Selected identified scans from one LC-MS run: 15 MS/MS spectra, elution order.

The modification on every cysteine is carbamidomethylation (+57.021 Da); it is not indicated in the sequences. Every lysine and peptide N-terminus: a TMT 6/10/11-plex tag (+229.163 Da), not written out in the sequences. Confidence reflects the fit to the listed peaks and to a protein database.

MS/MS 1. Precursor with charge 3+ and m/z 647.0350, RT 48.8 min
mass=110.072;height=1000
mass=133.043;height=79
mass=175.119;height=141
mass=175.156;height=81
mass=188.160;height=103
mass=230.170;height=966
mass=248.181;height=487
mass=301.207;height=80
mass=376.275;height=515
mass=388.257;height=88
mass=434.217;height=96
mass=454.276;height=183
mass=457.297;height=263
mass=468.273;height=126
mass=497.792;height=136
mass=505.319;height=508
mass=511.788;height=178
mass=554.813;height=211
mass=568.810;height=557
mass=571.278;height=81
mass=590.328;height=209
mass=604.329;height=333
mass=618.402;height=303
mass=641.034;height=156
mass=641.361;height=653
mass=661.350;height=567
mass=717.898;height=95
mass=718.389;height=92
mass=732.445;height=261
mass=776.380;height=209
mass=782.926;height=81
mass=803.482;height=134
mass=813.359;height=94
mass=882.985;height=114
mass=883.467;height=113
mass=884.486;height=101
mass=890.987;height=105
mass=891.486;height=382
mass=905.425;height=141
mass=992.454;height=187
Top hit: KTSCSNANLEK
Certainty: 99%
From protein: Complement component 5 (C5, A0A0F6QMJ3)
Peak annotations: 376.28: y1+, 505.32: y2+, 618.40: y3+, 732.45: y4+, 803.48: y5+, 388.26: b3++, 468.27: b4++, 511.79: b5++, 568.81: b6++, 604.33: b7++, 661.35: b8++, 717.90: b9++, 641.03: prec-H2O+++, 641.36: prec-NH3+++, 133.04: imm(C(cam)), 230.17: cleaved tag

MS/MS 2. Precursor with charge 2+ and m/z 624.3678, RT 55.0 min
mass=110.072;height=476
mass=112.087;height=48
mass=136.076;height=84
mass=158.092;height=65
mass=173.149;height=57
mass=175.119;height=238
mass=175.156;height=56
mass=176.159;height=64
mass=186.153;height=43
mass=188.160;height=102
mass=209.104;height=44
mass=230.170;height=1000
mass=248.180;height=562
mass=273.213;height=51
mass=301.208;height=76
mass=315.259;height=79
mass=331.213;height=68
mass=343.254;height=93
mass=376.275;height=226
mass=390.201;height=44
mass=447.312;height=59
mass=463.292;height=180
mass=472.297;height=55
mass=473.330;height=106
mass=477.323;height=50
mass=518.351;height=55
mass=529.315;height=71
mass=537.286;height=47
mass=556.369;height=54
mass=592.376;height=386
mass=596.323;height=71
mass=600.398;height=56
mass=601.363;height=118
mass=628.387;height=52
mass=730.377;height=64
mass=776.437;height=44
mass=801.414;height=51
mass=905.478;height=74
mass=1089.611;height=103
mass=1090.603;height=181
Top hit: IEEEAAK
Certainty: 90%
Peak annotations: 376.28: y1+, 447.31: y2+, 518.35: y3+, 776.44: y5+, 905.48: y6+, 343.25: b1+, 472.30: b2+, 730.38: b4+, 801.41: b5+, 315.26: a1+, 230.17: cleaved tag

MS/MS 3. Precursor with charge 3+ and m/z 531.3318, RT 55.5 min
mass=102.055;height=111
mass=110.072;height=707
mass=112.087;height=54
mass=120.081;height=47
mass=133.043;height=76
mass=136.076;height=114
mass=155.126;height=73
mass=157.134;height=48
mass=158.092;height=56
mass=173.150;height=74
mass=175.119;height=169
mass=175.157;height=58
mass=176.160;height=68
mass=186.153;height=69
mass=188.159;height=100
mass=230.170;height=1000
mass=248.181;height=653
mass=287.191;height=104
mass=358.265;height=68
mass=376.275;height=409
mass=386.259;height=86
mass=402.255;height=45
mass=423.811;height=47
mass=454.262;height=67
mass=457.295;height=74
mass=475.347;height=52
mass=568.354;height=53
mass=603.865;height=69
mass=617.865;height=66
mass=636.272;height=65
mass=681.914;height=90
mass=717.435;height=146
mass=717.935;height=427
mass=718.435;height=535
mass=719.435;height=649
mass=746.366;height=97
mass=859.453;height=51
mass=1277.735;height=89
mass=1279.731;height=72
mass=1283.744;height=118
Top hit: GVACEIKK
Certainty: 99%
From protein: Complement component C9 (C9, Q3MHN2)
Peak annotations: 376.28: y1+, 423.81: y3++, 568.35: y5++, 603.87: y6++, 287.19: b1+, 386.26: b2+, 457.30: b3+, 746.37: b5+, 859.45: b6+, 358.27: a2+, 102.06: imm(E), 133.04: imm(C(cam)), 230.17: cleaved tag

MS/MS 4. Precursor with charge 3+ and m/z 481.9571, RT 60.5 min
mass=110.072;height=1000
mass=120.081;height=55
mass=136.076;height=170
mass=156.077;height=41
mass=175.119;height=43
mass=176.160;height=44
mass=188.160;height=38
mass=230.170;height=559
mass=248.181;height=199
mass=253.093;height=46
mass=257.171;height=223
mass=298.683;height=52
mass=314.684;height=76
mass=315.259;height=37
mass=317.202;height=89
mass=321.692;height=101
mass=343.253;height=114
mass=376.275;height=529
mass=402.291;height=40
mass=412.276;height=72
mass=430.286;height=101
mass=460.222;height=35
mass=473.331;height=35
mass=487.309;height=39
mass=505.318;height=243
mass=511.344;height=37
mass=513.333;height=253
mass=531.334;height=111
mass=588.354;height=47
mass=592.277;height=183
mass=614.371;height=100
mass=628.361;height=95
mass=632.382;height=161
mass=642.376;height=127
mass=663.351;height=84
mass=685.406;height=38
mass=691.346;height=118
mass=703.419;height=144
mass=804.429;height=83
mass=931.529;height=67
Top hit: SITTALDHK
Certainty: 99%
From protein: Apolipoprotein B (APOB, E1BNR0)
Peak annotations: 376.28: y1+, 513.33: y2+, 257.17: y2++, 628.36: y3+, 314.68: y3++, 317.20: b1+, 430.29: b2+, 531.33: b3+, 632.38: b4+, 703.42: b5+, 931.53: b7+, 412.28: b2-H2O+, 614.37: b4-H2O+, 685.41: b5-H2O+, 402.29: a2+, 253.09: internal DH, 110.07: imm(H), 230.17: cleaved tag

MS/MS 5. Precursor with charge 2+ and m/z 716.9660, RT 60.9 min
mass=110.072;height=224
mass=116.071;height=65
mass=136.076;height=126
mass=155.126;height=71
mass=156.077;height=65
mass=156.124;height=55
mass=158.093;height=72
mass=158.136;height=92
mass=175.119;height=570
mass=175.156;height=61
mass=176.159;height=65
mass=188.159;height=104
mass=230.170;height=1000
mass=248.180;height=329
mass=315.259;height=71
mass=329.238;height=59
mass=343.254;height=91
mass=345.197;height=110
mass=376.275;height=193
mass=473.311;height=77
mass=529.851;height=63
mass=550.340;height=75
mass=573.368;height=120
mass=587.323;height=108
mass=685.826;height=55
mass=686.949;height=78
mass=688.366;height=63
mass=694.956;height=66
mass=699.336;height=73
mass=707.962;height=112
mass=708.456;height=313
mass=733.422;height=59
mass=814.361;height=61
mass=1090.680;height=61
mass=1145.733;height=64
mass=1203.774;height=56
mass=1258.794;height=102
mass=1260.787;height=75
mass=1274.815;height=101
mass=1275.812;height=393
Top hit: IKGTSLSIR
Certainty: 99%
From protein: Alpha-2-macroglobulin (A2M, Q7SIH1)
Peak annotations: 175.12: y1+, 733.42: y7+, 1090.68: y8+, 343.25: b1+, 473.31: b5++, 529.85: b6++, 1145.73: b7+, 573.37: b7++, 158.09: y1-NH3+, 315.26: a1+, 707.96: prec-H2O++, 708.46: prec-NH3++, 230.17: cleaved tag

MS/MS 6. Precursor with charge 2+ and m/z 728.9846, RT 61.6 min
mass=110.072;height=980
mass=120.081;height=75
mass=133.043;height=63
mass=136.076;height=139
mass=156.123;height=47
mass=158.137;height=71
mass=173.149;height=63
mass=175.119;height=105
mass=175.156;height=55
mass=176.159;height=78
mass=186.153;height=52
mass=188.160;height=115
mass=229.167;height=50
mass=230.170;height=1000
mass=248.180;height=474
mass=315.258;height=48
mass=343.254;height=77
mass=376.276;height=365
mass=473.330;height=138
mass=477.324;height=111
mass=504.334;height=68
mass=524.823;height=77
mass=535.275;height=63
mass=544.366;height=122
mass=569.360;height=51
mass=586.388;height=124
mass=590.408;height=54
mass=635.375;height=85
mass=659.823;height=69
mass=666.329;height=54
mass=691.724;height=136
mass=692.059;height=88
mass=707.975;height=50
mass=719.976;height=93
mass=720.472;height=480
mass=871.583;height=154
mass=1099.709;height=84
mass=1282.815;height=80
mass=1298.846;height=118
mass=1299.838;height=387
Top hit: LSRPAIITK
Certainty: 98%
From protein: Plasminogen (PLG, P06868)
Peak annotations: 376.28: y1+, 477.32: y2+, 590.41: y3+, 871.58: y6+, 343.25: b1+, 586.39: b3+, 569.36: b3-NH3+, 315.26: a1+, 719.98: prec-H2O++, 720.47: prec-NH3++, 230.17: cleaved tag

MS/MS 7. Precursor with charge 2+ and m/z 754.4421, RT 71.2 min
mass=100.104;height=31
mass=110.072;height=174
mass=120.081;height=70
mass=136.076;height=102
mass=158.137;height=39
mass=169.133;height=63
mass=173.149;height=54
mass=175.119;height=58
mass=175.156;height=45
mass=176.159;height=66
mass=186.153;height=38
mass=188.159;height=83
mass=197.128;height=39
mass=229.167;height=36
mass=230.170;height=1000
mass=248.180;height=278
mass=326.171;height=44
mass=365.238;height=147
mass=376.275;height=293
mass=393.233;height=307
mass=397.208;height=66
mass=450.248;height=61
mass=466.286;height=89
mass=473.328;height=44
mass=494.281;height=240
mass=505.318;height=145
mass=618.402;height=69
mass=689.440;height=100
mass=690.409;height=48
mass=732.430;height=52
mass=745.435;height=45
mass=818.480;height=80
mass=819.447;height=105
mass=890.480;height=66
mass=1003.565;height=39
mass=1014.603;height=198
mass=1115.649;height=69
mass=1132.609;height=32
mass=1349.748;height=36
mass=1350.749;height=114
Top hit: YTPVEAIEK
Certainty: 99%
From protein: Complement component C9 (C9, Q3MHN2)
Peak annotations: 376.28: y1+, 505.32: y2+, 618.40: y3+, 689.44: y4+, 818.48: y5+, 1014.60: y7+, 1115.65: y8+, 393.23: b1+, 494.28: b2+, 819.45: b5+, 890.48: b6+, 1003.57: b7+, 1132.61: b8+, 365.24: a1+, 466.29: a2+, 745.44: prec-H2O++, 169.13: internal PV-CO, 197.13: internal PV, 326.17: internal PVE, 397.21: internal PVEA, 136.08: imm(Y), 230.17: cleaved tag

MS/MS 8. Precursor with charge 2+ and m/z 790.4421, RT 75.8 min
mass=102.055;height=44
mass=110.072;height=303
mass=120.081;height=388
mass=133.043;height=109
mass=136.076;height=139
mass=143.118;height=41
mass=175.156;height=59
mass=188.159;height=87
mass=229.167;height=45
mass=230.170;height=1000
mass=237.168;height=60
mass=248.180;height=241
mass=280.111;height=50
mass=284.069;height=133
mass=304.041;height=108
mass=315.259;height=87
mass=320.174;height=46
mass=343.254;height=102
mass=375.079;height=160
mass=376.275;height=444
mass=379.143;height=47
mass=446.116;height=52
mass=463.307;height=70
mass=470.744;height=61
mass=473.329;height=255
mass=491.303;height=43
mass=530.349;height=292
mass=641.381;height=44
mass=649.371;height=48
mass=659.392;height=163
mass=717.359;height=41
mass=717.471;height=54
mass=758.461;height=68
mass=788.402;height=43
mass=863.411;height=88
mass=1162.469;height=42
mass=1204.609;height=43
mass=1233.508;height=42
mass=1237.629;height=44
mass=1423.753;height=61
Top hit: ITCSGDLLDK
Certainty: 90%
From protein: Ig-like domain-containing protein (A6QM09)
Peak annotations: 376.28: y1+, 491.30: y2+, 717.47: y4+, 1237.63: y9+, 343.25: b1+, 863.41: b6+, 1204.61: b9+, 315.26: a1+, 133.04: imm(C(cam)), 230.17: cleaved tag

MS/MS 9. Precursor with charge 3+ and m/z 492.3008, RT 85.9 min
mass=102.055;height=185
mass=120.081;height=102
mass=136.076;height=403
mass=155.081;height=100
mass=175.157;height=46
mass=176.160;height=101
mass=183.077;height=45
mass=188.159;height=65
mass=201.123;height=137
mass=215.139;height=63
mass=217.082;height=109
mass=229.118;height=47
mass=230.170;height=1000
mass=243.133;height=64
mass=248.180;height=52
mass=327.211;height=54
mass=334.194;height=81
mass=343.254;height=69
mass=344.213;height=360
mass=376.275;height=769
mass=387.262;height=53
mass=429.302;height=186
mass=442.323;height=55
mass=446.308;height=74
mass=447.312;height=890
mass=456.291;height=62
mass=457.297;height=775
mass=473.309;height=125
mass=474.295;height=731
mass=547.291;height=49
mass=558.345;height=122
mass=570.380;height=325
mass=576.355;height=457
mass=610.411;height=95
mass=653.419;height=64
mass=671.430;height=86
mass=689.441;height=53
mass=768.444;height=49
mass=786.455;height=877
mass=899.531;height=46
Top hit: NLLTDLEAK
Certainty: 99%
From protein: Pregnancy zone protein (LOC506828, F1MJK3)
Peak annotations: 376.28: y1+, 447.31: y2+, 576.36: y3+, 689.44: y4+, 344.21: b1+, 457.30: b2+, 570.38: b3+, 671.43: b4+, 786.46: b5+, 899.53: b6+, 558.35: y3-H2O+, 653.42: b4-H2O+, 768.44: b5-H2O+, 429.30: a2+, 201.12: internal DL-CO, 215.14: internal LT, 217.08: internal TD, 229.12: internal DL, 243.13: internal LE, 102.06: imm(E), 230.17: cleaved tag

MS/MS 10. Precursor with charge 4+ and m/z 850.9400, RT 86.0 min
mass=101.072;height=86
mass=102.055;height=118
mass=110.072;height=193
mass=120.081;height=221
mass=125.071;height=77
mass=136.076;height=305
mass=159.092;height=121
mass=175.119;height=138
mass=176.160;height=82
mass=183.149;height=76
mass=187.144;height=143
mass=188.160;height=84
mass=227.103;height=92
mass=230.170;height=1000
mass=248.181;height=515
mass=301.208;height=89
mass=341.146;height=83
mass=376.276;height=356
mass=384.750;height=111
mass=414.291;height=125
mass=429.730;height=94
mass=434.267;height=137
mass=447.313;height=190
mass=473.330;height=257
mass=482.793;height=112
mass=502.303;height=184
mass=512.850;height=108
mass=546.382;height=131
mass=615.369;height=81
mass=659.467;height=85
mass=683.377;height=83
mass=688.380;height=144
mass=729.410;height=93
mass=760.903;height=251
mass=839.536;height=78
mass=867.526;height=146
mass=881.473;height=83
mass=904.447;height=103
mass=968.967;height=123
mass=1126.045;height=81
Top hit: RAEPLAPWSQVEGMEDWEKESALQR
Certainty: 90%
From protein: Zinc-alpha-2-glycoprotein (AZGP1, Q3ZCH5)
Peak annotations: 175.12: y1+, 688.38: y9++, 904.45: y13++, 968.97: y14++, 1126.05: y17++, 867.53: b6+, 434.27: b6++, 482.79: b7++, 683.38: b10++, 839.54: a6+, 101.07: imm(Q), 102.06: imm(E), 159.09: imm(W), 230.17: cleaved tag

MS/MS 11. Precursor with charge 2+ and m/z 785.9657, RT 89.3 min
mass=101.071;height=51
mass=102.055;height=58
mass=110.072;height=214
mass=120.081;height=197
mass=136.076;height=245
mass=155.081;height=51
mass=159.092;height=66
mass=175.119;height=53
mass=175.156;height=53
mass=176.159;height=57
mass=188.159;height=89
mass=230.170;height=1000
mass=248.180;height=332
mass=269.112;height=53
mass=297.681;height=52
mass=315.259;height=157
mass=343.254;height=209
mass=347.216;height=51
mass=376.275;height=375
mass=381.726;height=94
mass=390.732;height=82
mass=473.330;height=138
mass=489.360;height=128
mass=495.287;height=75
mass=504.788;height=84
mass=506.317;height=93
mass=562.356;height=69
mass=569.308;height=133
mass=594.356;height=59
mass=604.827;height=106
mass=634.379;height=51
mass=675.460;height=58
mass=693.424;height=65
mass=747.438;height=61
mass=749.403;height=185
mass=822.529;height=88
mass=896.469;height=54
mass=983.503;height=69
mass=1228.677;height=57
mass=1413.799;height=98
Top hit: LYQDFSVLK
Certainty: 99%
Peak annotations: 376.28: y1+, 489.36: y2+, 675.46: y4+, 822.53: y5+, 1228.68: y8+, 343.25: b1+, 506.32: b2+, 634.38: b3+, 749.40: b4+, 896.47: b5+, 983.50: b6+, 315.26: a1+, 101.07: imm(Q), 120.08: imm(F), 136.08: imm(Y), 230.17: cleaved tag

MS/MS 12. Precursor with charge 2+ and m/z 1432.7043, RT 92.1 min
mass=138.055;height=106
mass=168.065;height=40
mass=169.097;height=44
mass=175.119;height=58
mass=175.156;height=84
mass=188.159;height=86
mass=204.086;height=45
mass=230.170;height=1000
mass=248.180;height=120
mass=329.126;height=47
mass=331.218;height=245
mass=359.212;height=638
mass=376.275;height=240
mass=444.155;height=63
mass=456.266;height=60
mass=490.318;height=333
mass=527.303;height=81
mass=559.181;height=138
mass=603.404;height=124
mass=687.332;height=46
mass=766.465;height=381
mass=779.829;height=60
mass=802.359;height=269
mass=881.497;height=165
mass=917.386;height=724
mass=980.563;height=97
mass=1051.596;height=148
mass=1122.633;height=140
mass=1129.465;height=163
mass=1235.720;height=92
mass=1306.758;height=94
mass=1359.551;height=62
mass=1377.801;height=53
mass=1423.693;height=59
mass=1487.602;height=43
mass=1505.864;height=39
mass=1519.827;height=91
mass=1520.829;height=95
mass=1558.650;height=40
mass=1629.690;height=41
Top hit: EPACDDPDTEQAALAAVDYINK
Certainty: 99%
From protein: Alpha-2-HS-glycoprotein (AHSG, P12763)
Peak annotations: 376.28: y1+, 490.32: y2+, 603.40: y3+, 766.47: y4+, 881.50: y5+, 980.56: y6+, 1051.60: y7+, 1122.63: y8+, 1235.72: y9+, 1306.76: y10+, 1377.80: y11+, 1505.86: y12+, 359.21: b1+, 456.27: b2+, 527.30: b3+, 687.33: b4+, 802.36: b5+, 917.39: b6+, 1129.47: b8+, 1359.55: b10+, 1487.60: b11+, 1558.65: b12+, 1629.69: b13+, 331.22: a1+, 1423.69: prec-H2O++, 169.10: internal PA, 329.13: internal PAC, 444.16: internal PACD, 559.18: internal PACDD, 230.17: cleaved tag

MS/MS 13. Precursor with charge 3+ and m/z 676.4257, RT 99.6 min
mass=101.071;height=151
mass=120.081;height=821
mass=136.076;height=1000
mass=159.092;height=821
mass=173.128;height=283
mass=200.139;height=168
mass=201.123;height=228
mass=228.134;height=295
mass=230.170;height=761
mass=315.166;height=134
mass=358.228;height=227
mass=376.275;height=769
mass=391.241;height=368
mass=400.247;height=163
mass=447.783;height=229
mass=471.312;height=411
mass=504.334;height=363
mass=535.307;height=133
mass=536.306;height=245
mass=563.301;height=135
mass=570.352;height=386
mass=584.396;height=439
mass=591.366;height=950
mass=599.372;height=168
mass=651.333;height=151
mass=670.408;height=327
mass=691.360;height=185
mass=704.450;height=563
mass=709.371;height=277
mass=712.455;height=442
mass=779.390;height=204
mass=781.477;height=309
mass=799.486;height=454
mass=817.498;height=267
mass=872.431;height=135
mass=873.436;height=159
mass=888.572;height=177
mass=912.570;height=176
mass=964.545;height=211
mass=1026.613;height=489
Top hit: QILQSINIAILSQK
Certainty: 99%
From protein: Afamin (AFM, G3MYZ3)
Peak annotations: 376.28: y1+, 504.33: y2+, 591.37: y3+, 704.45: y4+, 888.57: y6+, 358.23: b1+, 471.31: b2+, 584.40: b3+, 712.46: b4+, 799.49: b5+, 912.57: b6+, 1026.61: b7+, 781.48: b5-H2O+, 173.13: internal SI-CO, 200.14: internal IN-CO, 201.12: internal SI, 228.13: internal IN, 315.17: internal SIN, 101.07: imm(Q), 230.17: cleaved tag
Another precursor seems to contribute: AGLQAFFWVQDCK (3+, m/z 676.70): 536.31: y2+, 599.37: b4+, 651.33: y3+, 670.41: b5+, 779.39: y4+, 964.55: b7+

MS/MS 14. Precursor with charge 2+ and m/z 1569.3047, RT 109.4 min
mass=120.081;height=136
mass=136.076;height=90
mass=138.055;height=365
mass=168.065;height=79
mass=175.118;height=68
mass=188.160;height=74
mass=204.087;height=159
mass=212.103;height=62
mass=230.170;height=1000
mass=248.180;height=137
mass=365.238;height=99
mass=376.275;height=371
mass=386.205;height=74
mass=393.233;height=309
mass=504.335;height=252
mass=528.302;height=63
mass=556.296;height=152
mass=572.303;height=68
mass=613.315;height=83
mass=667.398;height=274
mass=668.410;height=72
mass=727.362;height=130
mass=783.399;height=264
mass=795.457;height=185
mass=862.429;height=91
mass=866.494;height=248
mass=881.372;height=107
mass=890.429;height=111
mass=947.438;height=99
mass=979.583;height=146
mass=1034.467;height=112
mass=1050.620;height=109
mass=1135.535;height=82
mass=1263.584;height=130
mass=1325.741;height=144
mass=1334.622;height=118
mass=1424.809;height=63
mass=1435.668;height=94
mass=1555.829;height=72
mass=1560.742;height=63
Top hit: YYGGGYGSTQATFMVFQALAQYQK
Certainty: 90%
Peak annotations: 376.28: y1+, 504.34: y2+, 667.40: y3+, 795.46: y4+, 866.49: y5+, 979.58: y6+, 1050.62: y7+, 1325.74: y9+, 1424.81: y10+, 393.23: b1+, 556.30: b2+, 613.32: b3+, 727.36: b5+, 890.43: b6+, 947.44: b7+, 1135.54: b9+, 1263.58: b10+, 1334.62: b11+, 1435.67: b12+, 365.24: a1+, 528.30: a2+, 862.43: a6+, 120.08: imm(F), 136.08: imm(Y), 230.17: cleaved tag

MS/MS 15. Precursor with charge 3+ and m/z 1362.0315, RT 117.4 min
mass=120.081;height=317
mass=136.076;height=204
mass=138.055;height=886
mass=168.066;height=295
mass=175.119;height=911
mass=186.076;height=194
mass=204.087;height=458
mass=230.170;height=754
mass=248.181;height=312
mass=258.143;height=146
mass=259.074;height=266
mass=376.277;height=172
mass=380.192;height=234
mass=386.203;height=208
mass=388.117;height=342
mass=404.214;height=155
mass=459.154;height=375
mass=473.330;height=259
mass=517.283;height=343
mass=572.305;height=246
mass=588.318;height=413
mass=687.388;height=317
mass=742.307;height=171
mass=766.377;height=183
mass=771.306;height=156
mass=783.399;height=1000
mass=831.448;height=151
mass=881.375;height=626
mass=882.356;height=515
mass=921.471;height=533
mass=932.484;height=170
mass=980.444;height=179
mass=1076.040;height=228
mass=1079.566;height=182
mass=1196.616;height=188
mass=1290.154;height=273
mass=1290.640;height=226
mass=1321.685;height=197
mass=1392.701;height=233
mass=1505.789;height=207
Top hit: GTEAVGSTFLEAIPMSLPPDVEFNRPFLCILYDR
Certainty: 90%
From protein: Alpha-1-antiproteinase (SERPINA1, P34955)
Peak annotations: 175.12: y1+, 1196.62: y9+, 921.47: y14++, 1076.04: y17++, 1290.15: y21++, 517.28: b3+, 588.32: b4+, 687.39: b5+, 831.45: b7+, 932.48: b8+, 1079.57: b9+, 1321.69: b11+, 1392.70: b12+, 1505.79: b13+, 120.08: imm(F), 136.08: imm(Y), 230.17: cleaved tag

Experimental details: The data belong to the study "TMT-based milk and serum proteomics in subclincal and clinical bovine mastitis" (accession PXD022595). The analysed material came from Bos taurus. Sample details: material: serum. Proteins were subjected to digestion with trypsin. MS/MS acquired on Q Exactive.